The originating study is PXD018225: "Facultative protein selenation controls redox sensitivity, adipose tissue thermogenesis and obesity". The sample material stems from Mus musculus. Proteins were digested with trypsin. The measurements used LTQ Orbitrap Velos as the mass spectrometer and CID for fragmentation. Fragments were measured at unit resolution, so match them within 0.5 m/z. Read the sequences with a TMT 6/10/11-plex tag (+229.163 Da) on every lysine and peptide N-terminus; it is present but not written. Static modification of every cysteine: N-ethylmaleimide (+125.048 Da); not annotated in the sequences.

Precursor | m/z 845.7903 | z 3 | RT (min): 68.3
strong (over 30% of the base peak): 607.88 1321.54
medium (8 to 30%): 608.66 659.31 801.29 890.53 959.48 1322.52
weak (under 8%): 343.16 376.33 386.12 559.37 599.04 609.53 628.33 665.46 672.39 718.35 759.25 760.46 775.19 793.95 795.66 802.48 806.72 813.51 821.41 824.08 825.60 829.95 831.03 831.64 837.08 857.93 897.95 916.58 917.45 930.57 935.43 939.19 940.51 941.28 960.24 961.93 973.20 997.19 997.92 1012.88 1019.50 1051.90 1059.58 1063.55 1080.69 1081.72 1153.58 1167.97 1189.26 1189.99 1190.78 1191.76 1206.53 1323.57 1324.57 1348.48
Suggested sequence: MCEIVFEDPKTPGEK [very high]
Modifications: only the fixed ones; Error: +4.8 ppm; Bond coverage: 6 of 14; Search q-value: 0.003; Organism: Mus musculus; Order taken from the database: M1-E3, I4-E7, P9-K10, P12-E14
Labelled peaks: 376.33 y1, 659.31 y4, 760.46 y5, 607.88 y7^2+, 665.46 y8^2+, 718.35 b3, 1206.53 b7, 1321.54 b8, 1080.69 b14^2+, 1322.52 b8 isotope